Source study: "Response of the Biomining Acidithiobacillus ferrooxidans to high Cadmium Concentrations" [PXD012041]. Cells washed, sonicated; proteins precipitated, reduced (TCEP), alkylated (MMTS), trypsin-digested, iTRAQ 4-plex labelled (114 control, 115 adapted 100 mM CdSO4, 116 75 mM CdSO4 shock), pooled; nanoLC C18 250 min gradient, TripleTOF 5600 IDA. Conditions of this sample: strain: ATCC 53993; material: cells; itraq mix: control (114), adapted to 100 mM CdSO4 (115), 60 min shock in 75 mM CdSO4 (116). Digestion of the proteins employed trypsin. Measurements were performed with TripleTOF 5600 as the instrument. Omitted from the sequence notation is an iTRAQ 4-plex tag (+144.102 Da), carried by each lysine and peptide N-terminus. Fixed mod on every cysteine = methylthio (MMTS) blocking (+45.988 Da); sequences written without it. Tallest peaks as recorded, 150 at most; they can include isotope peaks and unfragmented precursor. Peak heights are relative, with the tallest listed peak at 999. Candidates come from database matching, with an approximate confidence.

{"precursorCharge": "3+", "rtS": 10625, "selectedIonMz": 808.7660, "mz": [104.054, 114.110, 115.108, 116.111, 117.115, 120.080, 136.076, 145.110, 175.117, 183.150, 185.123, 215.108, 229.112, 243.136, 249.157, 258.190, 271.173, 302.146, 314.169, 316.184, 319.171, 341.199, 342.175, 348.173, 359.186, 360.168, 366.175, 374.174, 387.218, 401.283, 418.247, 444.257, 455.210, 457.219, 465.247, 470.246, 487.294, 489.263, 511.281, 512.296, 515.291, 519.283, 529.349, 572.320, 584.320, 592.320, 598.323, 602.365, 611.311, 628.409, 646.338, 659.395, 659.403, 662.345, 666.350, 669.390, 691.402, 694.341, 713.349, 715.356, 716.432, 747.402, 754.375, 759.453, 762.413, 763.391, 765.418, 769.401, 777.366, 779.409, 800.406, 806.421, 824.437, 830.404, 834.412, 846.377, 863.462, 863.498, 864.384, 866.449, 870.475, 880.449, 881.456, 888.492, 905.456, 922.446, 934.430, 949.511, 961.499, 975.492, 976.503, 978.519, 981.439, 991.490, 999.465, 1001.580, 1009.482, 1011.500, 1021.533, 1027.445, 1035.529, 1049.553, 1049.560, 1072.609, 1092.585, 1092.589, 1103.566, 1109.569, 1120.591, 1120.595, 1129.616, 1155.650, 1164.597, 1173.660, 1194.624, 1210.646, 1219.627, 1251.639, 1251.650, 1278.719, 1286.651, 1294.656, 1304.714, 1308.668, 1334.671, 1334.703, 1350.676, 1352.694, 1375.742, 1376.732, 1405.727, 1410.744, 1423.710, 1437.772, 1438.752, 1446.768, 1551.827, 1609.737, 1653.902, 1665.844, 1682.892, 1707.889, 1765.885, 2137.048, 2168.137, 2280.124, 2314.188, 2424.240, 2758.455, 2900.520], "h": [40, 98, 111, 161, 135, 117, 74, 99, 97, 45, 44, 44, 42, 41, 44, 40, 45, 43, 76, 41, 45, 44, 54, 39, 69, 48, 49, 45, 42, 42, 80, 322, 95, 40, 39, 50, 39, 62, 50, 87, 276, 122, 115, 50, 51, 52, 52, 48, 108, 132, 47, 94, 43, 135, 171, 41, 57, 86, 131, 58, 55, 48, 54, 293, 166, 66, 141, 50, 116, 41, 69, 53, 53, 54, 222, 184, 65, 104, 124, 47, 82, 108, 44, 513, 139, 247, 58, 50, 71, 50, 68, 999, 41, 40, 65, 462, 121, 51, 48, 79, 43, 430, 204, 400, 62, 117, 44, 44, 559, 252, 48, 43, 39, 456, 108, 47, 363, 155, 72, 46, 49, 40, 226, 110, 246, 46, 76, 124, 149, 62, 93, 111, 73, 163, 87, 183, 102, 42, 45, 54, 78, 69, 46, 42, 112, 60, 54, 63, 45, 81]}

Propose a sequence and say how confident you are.
AGNKGFDAAMTALEMVQLLR, 99%

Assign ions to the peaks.
- 104.05: imm(M)
- 114.11: reporter ion
- 115.11: reporter ion
- 116.11: reporter ion
- 117.12: reporter ion
- 120.08: imm(F)
- 145.11: intact tag
- 175.12: y_1
- 271.17: y_2-NH3
- 314.17: internal ALE
- 374.17: internal LEM
- 401.28: y_3
- 529.35: y_4
- 592.32: internal KGFD
- 628.41: y_5
- 659.40: b_4
- 716.43: b_5
- 759.45: y_6
- 824.44: b_14-H2O^2+
- 863.50: b_6
- 870.48: y_7-H2O
- 888.49: y_7
- 961.50: b_7-NH3
- 978.52: b_7
- 1001.58: y_8
- 1049.56: b_8
- 1072.61: y_9
- 1103.57: b_9-NH3
- 1120.60: b_9
- 1155.65: y_10-H2O
- 1173.66: y_10
- 1251.64: b_10
- 1304.71: y_11
- 1334.67: b_11-H2O
- 1352.69: b_11
- 1375.74: y_12
- 1405.73: b_12-H2O
- 1423.71: b_12
- 1446.77: y_13
- 1665.84: b_14
- 1765.89: y_16